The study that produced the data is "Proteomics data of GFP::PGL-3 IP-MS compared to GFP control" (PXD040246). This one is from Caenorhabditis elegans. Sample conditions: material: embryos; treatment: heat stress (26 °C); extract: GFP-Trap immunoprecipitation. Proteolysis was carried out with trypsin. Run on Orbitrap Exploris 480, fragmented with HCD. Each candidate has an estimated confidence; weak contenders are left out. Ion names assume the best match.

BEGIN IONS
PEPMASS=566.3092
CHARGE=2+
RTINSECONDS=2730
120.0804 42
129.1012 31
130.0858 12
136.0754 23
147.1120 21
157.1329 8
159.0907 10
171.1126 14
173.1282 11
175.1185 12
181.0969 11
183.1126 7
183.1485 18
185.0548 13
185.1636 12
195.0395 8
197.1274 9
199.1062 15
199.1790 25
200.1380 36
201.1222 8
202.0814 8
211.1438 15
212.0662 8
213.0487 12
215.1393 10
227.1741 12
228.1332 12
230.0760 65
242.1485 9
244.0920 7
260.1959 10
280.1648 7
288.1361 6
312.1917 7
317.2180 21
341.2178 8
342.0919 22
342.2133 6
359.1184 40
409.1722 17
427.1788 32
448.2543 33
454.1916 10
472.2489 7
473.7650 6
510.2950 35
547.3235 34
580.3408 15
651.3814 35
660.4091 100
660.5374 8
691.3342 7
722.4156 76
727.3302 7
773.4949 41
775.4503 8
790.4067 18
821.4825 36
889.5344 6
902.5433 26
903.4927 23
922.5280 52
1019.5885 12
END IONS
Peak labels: {"y1 +K": 147.11, "y2 +L": 260.20, "y3 +G": 317.22, "y4 +M": 448.25, "y5 +V": 547.32, "y6 +I": 660.41, "y7 +I": 773.49, "y8 +E": 902.54, "b2 +DN": 230.08, "b3 +E": 359.12, "y1-H2O": 129.10, "y1-NH3": 130.09, "b2-H2O": 212.07, "b2-NH3": 213.05, "b3-NH3": 342.09, "b4-H2O": 454.19, "a2": 202.08, "int(VMG)": 288.14}
Putative IDs:
#1 DNEIIVMGLK [confident]
Mods: none
Chemical formula: C49H86N12O16S
Source protein: Glutamate-rich WD repeat-containing protein 1 (grwd-1, Q9N393)
Protein positions: 110-119
Protein's organism: Caenorhabditis elegans
Precursor neutral mass: 1130.604 Da